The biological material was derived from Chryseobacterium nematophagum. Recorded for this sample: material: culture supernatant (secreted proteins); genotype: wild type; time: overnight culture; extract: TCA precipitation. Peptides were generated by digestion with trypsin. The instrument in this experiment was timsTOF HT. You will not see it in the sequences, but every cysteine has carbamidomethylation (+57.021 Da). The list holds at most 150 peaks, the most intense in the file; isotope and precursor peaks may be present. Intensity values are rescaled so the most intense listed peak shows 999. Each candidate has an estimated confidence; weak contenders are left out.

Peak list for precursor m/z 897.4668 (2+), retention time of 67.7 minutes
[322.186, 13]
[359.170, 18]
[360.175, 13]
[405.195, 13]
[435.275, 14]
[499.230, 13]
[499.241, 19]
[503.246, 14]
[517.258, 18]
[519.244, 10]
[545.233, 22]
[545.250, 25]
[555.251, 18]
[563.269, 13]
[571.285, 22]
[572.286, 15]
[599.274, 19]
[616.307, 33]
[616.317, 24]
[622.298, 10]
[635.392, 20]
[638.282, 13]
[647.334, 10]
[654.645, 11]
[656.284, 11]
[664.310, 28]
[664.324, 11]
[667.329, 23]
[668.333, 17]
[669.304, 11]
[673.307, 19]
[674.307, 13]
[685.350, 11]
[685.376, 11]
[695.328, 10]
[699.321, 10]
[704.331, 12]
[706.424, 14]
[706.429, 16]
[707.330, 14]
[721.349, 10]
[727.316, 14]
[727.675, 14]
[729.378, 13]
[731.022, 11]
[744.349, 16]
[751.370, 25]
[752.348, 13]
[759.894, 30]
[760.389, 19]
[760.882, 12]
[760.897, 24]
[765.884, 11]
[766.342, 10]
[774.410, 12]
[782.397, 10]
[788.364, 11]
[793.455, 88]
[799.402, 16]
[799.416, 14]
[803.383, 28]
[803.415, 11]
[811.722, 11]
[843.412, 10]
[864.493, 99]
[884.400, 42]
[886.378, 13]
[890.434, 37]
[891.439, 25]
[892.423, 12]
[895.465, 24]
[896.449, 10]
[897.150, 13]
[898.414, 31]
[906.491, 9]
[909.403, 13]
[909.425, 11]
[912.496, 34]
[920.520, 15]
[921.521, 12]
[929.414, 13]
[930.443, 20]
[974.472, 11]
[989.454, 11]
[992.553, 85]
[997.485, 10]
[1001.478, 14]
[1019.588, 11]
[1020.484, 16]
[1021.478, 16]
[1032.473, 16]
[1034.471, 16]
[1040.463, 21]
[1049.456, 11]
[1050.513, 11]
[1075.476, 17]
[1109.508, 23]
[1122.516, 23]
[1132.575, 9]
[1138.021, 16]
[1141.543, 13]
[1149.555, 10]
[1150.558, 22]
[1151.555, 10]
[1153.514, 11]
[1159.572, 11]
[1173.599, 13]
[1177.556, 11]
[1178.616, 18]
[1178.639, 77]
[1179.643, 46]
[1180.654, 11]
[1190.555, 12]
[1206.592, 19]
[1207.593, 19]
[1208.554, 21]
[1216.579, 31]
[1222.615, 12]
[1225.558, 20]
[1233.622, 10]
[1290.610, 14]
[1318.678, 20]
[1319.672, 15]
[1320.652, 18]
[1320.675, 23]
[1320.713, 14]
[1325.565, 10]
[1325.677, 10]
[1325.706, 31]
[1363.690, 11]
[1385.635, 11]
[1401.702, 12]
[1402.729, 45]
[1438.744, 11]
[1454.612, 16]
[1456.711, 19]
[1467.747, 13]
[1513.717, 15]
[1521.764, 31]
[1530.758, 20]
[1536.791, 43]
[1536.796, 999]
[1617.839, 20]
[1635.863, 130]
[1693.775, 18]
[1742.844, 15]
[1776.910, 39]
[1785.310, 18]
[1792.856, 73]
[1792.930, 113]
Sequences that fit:
1) SAVPNFWQASASLLFR: almost certain, 99%
Chemical formula: C84H124N22O22
Calculated monoisotopic mass: 1792.9261 Da
Cleavages seen: 11 of 15
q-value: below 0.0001
Measured neutral mass: 1792.919 Da
Assigned peaks:
1536.796  y13
1635.863  y14
864.493  y8
793.455  y7
992.553  y9
1178.639  y10
1179.643  y10 M+1
616.307  b6
1325.706  y11
759.894  y13-H2O 2+
545.250  int(PNFW)
760.897  y13-H2O 2+ M+2
635.392  y5
930.443  b8
1617.839  y14-H2O
673.307  int(PNFWQ)
599.274  b6-NH3
760.389  y13-H2O 2+ M+1
359.170  int(PNF)
744.349  int(PNFWQA)
1001.478  b9
435.275  y3
706.424  y6
674.307  int(PNFWQ) M+1
1141.543  b11-H2O
322.186  y2
1180.654  y10 M+2
1159.572  b11